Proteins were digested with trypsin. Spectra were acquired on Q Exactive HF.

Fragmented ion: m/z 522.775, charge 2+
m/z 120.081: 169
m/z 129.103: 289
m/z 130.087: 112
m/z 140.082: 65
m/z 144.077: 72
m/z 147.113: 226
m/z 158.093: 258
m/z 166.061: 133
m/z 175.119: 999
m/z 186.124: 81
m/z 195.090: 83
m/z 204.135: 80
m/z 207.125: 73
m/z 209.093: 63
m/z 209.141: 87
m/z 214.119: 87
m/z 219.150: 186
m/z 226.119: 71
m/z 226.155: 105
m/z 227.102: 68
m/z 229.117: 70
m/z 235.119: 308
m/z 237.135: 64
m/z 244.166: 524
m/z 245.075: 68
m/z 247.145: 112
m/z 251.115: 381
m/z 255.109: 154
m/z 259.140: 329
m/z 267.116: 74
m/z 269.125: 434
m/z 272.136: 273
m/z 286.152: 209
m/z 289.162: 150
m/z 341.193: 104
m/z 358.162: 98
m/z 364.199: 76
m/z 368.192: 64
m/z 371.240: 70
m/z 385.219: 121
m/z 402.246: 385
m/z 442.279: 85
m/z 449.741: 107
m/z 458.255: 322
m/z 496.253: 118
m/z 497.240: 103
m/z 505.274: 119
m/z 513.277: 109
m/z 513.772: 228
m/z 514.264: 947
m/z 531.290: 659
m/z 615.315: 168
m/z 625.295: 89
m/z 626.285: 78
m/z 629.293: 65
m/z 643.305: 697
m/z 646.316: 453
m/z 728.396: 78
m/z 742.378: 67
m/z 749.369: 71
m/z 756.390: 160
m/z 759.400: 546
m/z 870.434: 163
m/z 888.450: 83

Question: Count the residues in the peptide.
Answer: It contains 8 residues.

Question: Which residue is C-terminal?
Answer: Arginine (R).

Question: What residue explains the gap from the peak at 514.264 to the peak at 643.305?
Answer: Peak-to-peak difference 129.041; matches glutamate (E), residue mass 129.043.

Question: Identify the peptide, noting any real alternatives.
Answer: ERLDEINR, probability 99%

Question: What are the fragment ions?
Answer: 158.093 (y1-NH3); 175.119 (y1); 229.117 (LD internal); 245.075 (DE internal); 269.125 (b2-NH3); 272.136 (y2-NH3); 286.152 (b2); 289.162 (y2); 358.162 (LDE internal); 371.240 (a3); 385.219 (y3-NH3); 402.246 (y3); 449.741 (y7-NH3++); 458.255 (y7++); 496.253 (b4-H2O); 497.240 (b4-NH3); 513.277 (y4-H2O); 513.772 (precursor-H2O++); 514.264 (b4); 531.290 (y4); 615.315 (a5); 625.295 (b5-H2O); 626.285 (b5-NH3); 629.293 (y5-NH3); 643.305 (b5); 646.316 (y5); 728.396 (a6); 742.378 (y6-NH3); 756.390 (b6); 759.400 (y6); 870.434 (b7)